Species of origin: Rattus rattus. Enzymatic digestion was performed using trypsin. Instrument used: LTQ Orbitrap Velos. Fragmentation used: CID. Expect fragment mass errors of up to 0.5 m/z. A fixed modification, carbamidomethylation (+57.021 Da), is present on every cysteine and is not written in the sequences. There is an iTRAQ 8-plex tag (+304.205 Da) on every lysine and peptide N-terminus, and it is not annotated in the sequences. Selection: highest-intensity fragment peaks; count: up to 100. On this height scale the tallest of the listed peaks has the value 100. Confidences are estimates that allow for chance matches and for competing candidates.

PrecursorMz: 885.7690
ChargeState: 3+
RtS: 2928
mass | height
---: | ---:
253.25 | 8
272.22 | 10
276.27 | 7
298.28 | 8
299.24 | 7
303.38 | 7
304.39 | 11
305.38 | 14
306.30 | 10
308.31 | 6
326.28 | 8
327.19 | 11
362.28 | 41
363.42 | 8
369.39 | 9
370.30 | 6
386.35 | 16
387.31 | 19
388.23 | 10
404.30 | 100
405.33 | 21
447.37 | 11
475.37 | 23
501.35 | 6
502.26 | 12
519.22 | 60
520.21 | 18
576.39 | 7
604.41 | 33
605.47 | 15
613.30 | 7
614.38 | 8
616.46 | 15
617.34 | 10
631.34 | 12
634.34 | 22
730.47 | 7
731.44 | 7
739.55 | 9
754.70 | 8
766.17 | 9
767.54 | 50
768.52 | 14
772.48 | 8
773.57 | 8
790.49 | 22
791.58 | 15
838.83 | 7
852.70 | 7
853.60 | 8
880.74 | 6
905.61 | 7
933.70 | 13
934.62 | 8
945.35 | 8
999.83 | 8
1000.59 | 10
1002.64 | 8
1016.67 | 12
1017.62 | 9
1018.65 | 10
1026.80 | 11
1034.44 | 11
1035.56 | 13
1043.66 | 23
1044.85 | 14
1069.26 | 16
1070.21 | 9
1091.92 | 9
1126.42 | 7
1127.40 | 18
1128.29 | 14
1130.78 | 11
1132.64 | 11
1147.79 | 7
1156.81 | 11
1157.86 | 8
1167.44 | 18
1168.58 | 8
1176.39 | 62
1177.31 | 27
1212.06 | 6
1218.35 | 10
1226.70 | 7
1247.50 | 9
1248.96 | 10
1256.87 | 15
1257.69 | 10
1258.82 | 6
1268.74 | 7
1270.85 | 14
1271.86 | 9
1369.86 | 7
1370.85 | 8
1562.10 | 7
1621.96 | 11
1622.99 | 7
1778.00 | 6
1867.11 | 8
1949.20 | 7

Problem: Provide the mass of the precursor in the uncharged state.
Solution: First m/z − 1.00728, then × 3: 2654.285 Da.

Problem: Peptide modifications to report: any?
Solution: No modifications to list.

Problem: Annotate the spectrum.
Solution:
404.30  y3
519.22  y4
767.54  b4
362.28  b1
604.41  b3
1043.66  b6
475.37  b2
790.49  y6
634.34  y5
405.33  y3 isotope
387.31  y3-NH3
520.21  y4 isotope
1069.26  b15^2
605.47  b3 isotope
1270.85  b8
1044.85  b6 isotope
768.52  b4 isotope
933.70  b13^2
502.26  y4-NH3
1156.81  b7
1034.44  y8
1026.80  y16^2
447.37  a2
1621.96  b11
1271.86  b8 isotope
772.48  y6-H2O
1002.64  b14-H2O^2
945.35  y15^2
363.42  b1 isotope
1157.86  b7 isotope
276.27  y2
1369.86  b9
1147.79  y18^2
576.39  a3
1622.99  b11 isotope
905.61  y7
501.35  y4-H2O
880.74  b5

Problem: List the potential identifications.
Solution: GLEYLYLNVHDEDRDDQTR
Confidence: 99%
Not ruled out: nothing close